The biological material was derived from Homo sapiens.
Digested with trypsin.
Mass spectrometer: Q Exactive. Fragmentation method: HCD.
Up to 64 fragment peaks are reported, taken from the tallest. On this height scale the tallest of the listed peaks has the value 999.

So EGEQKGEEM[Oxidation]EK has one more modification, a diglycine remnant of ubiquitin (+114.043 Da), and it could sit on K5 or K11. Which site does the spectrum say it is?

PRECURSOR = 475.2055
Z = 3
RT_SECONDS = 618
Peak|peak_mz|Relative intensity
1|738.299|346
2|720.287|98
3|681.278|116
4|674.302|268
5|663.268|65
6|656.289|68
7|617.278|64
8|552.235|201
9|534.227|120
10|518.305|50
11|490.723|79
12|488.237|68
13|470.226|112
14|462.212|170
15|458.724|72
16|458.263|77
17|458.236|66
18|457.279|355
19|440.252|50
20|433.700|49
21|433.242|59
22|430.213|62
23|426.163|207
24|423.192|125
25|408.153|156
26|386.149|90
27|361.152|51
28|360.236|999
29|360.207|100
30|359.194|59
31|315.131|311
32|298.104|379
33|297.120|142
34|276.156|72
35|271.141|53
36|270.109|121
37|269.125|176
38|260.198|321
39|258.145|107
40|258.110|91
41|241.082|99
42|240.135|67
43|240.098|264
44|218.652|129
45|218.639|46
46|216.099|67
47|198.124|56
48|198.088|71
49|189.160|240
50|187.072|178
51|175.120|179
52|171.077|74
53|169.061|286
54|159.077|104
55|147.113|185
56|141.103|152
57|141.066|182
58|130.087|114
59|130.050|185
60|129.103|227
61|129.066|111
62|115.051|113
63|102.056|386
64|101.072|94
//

K5 accounts for y(1) at 147.113, y(4) at 552.235 and y(6) at 738.299, which K11 cannot do. K5 is the modified position, so the peptide reads EGEQK[GG]GEEM[Oxidation]EK.

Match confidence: 99%
Fragment matches:
- 102.056: a(1)
- 298.104: b(3)-18
- 738.299: y(6)
- 315.131: int. GEQ
- 169.061: b(2)-18
- 674.302: y(6)-64
- 129.103: y(1)-18
- 426.163: b(4)-18
- 552.235: y(4)
- 147.113: y(1)
- 187.072: b(2)
- 297.120: int. GEQ-18
- 423.192: y(3)
- 534.227: y(4)-18
- 681.278: y(5)
- 130.087: y(1)-17
- 258.145: y(2)-18
- 159.077: a(2)
- 720.287: y(6)-18
- 101.072: imm(Q)
- 490.723: y(7)^2
- 276.156: y(2)
- 458.724: y(7)-64^2
- 488.237: y(4)-64
- 663.268: y(5)-18
- 617.278: y(5)-64
- 359.194: y(3)-64